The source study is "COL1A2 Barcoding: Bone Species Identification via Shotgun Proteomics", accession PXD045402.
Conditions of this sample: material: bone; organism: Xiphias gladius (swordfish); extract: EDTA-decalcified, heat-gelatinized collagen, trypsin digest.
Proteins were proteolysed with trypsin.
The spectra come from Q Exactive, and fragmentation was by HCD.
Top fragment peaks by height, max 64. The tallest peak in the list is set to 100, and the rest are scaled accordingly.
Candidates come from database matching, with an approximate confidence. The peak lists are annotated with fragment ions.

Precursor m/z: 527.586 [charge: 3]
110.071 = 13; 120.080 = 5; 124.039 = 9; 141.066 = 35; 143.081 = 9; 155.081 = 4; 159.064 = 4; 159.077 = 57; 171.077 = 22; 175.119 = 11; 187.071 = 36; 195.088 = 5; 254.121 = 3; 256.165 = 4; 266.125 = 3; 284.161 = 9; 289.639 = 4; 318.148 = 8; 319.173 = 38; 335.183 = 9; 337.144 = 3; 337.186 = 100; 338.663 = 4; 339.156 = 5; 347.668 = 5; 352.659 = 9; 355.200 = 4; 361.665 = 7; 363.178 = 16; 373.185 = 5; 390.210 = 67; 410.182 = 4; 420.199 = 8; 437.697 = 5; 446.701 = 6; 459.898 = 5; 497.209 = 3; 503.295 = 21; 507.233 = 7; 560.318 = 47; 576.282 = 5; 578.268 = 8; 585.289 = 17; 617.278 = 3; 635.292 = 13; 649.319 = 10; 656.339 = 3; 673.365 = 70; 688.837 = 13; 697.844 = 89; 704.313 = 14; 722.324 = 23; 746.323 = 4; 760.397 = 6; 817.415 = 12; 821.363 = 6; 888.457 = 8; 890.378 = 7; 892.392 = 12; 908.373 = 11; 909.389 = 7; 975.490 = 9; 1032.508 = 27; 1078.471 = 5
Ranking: no confident match